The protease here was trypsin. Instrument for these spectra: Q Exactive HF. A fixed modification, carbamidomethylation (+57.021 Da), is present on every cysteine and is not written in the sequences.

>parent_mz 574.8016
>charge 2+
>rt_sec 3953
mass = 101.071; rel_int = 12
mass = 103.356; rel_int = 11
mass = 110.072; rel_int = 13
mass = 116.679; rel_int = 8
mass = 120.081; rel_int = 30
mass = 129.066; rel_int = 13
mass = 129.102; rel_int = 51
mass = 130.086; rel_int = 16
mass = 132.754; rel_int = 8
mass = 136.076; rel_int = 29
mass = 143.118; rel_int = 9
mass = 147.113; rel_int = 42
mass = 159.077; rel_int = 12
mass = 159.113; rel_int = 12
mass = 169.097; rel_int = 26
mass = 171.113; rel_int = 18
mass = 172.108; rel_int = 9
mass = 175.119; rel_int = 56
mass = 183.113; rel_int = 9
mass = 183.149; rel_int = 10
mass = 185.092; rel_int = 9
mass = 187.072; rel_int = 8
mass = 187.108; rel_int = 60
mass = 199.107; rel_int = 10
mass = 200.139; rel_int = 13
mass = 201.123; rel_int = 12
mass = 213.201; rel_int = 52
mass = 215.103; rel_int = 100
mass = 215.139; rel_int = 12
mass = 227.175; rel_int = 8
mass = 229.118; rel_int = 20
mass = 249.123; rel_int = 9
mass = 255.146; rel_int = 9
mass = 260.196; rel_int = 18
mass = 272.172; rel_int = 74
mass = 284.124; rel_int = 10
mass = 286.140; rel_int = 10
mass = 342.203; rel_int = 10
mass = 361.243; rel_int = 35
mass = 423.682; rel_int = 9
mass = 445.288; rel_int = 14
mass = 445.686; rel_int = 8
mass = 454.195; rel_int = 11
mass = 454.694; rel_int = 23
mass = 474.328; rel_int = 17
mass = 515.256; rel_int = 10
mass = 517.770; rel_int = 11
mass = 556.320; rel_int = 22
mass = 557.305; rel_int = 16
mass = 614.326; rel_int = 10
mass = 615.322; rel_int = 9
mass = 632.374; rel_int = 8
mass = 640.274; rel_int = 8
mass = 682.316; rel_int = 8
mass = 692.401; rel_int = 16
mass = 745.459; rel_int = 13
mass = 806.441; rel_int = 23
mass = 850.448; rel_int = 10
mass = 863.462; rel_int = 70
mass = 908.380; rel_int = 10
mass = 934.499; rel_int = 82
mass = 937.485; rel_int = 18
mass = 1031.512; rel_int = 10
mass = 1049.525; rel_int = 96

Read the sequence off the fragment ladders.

For the precursor at m/z 574.8016 in charge state 2+, the neutral mass is 1147.589 Da.

Starting from water plus a proton (19.018), the y series reads from the C-terminus:
y1 147.113: +128.095 = K
y2 260.196: +113.083 = L/I
y3 361.243: +101.047 = T
y4 474.328: +113.085 = L/I
y ion 692.401: +218.073 = a gap that could be A + M(+15.99), or M + S
y ion 806.441: +114.040 = N
y ion 863.462: +57.021 = G
y ion 934.499: +71.037 = A
y ion 1049.525: +115.026 = D
Subtracting the last y ion from MH+: 99.07 = V

For the b series, read from the N-terminus and start from a proton (1.007):
b2 215.103: +214.096 = a gap that could be D + V
b3 286.140: +71.037 = A

Together the steps give VDAGN[218.073]LTLK, with each open stretch written as its mass. Mass does not tell L from I, so L stands for either.

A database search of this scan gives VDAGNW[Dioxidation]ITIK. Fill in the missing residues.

218.073: W[Dioxidation], 218.069 by calculation
Total: 1147.587 Da calculated, 1147.589 Da from the precursor.

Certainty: 0.90
Fragment annotation:
ion	m/z
y1	147.113
y2	260.196
y3	361.243
y4	474.328
y5	692.401
y6	806.441
y7	863.462
y8	934.499
y9	1049.525
b2	215.103
b3	286.140
y1-H2O	129.102
y1-NH3	130.086
y9-H2O	1031.512
a2	187.108
internal AG-CO	101.071
internal AG	129.066
internal DA-CO	159.077
internal DA	187.072
internal IT	215.139